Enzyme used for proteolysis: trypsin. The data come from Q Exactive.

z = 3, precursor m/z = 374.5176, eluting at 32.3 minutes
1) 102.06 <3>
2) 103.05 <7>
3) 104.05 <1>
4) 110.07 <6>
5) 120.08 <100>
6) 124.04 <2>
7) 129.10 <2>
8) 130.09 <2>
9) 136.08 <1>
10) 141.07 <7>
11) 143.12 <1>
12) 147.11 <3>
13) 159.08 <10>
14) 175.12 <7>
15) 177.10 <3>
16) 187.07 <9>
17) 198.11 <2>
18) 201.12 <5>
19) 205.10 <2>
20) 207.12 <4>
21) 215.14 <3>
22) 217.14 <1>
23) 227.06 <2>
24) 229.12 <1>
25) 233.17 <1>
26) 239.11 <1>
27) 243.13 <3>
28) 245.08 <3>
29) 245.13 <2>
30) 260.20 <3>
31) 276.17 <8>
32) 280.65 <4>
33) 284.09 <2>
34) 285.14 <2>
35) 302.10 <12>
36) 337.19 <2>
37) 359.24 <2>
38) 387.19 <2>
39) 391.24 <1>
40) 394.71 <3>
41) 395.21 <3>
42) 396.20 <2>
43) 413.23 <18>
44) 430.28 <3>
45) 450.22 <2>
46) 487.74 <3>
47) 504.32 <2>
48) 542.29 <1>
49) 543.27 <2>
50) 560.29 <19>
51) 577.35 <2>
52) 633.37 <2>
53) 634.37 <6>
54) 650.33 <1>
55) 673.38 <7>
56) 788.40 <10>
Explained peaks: 102.06 is E immonium | 110.07 is H immonium | 120.08 is F immonium | 159.08 is int GE-CO | 175.12 is y1 | 177.10 is a2 | 187.07 is int GE | 198.11 is y3-H2O++ | 201.12 is int DL-CO | 205.10 is b2 | 207.12 is y3++ | 227.06 is int ED-H2O | 229.12 is int DL | 239.11 is int HT | 245.08 is int ED | 276.17 is y2 | 280.65 is y4++ | 284.09 is int GED-H2O | 285.14 is int FH | 302.10 is int GED | 337.19 is y5++ | 394.71 is y6++ | 395.21 is y3-H2O | 396.20 is y3-NH3 | 413.23 is y3 | 450.22 is y7-H2O++ | 487.74 is y8++ | 542.29 is y4-H2O | 543.27 is y4-NH3 | 560.29 is y4 | 673.38 is y5 | 788.40 is y6
Match: FGEDLFHTR (0.99)
Modified residues: none
Elemental formula: C51H72N14O15
Calculated mass: 1120.5302 Da
Error: +0.7 ppm
Intensity explained: 81%
Bonds covered: 8 of 8
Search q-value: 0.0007
Neutral mass: 1120.531 Da